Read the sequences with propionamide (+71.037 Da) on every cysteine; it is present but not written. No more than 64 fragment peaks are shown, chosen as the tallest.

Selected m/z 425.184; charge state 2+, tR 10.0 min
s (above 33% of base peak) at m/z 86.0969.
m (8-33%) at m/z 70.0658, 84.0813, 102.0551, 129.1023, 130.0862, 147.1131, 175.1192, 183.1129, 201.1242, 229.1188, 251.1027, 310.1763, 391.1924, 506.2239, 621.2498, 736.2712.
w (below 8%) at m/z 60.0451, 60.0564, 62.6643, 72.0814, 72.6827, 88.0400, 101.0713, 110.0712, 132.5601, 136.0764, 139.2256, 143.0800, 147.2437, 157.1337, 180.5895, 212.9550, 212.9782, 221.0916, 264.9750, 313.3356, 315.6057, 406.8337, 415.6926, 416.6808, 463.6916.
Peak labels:
60.0451,imm(S)
86.0969,imm(L/I)
88.0400,imm(D)
102.0551,imm(E)
175.1192,y1
201.1242,a2
229.1188,b2
391.1924,y3
506.2239,y4
621.2498,y5
736.2712,y6
Possible peptides:
  LDDDSER - secure
Molecular formula: C32H52N10O17; Calculated monoisotopic mass: 848.3512 Da; Matched intensity: 49%; Bonds covered: 5 of 6; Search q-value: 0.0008; From protein: Cullin-associated NEDD8-dissociated protein 1 (CAND1, A7MBJ5); Location: 41-47; Precursor neutral mass: 848.353 Da; Order not shown by the fragments: S5-E6

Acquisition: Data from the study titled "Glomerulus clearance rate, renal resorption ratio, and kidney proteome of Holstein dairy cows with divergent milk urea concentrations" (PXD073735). The material is from Bos taurus. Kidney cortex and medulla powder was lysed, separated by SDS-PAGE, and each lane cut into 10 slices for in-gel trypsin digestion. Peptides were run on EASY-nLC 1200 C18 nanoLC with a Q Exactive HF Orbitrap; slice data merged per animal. Recorded for this sample: strain: German Holstein; material: kidney cortex and medulla; medium: total mixed ration, 15% crude protein. The protease here was trypsin. The instrument was Q Exactive HF.